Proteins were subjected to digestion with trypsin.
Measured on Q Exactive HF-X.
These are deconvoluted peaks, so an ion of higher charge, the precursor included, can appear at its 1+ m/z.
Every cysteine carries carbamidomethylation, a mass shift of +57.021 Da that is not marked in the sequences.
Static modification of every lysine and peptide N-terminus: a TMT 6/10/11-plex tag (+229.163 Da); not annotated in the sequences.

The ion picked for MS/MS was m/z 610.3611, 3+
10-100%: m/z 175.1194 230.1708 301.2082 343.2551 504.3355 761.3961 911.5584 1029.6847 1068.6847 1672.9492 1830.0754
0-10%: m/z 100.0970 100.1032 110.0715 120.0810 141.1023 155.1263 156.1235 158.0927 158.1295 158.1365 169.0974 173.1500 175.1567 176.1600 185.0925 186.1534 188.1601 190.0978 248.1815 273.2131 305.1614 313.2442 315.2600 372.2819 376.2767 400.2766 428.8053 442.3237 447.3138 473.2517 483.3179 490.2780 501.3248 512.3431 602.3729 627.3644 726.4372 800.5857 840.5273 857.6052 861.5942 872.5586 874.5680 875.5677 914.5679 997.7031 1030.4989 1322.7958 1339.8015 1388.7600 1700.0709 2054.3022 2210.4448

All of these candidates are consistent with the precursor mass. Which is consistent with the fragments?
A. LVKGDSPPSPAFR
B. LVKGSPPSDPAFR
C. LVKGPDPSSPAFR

C, namely LVKGPDPSSPAFR.

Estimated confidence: 0.99
Ions assigned:
120.08 → F immonium
158.09 → y1-NH3
175.12 → y1
230.17 → whole tag
305.16 → y2-NH3
315.26 → a1
343.26 → b1
428.81 → b4++
442.32 → b2
473.25 → y4-NH3
490.28 → y4
512.34 → internal KGP
627.36 → internal KGPD
761.40 → y7
1030.50 → y10
1068.68 → b6
1339.80 → b9